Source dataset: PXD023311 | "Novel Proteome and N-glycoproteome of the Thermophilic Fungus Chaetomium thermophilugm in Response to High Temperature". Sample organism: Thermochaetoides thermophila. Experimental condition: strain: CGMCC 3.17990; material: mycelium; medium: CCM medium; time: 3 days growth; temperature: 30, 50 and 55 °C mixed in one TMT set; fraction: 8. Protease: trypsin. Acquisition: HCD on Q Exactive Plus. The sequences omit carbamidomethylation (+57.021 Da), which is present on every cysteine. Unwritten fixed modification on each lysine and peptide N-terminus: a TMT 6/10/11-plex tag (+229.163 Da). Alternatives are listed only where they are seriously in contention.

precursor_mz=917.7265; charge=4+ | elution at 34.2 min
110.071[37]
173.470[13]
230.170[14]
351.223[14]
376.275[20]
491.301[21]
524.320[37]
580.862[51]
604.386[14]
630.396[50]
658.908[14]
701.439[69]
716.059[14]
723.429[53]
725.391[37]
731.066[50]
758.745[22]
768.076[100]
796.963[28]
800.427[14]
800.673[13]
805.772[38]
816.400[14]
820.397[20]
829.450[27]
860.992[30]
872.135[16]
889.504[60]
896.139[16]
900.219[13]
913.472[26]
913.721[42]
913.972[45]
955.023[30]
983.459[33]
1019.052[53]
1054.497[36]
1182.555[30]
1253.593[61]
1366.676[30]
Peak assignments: 110.07 (imm H); 230.17 (tag ion); 524.32 (b5^2); 580.86 (b6^2); 630.40 (b7^2); 658.91 (b8^2); 723.43 (b9^2); 725.39 (b15^3); 768.08 (b16^3); 796.96 (b10^2); 805.77 (b17^3); 816.40 (y14^2); 820.40 (y7); 829.45 (b18^3); 860.99 (b11^2); 872.14 (b19^3); 889.50 (b12^2); 913.47 (parent-NH3^4); 913.72 (parent-NH3^4 13C); 913.97 (parent-NH3^4 13C2); 955.02 (b13^2); 983.46 (y8); 1019.05 (b14^2); 1054.50 (y9); 1182.56 (y10); 1253.59 (y11); 1366.68 (y12)
Ranked matches:
- KQFGQLVGEFQGMQHQIAQAYTEICAAR - 99%
Calculated monoisotopic mass: 3666.8805 Da
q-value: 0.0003
Protein's organism: Chaetomium thermophilum
Precursor neutral mass: 3666.877 Da
Residues whose order the peaks leave open: K1-Q5, T22-R28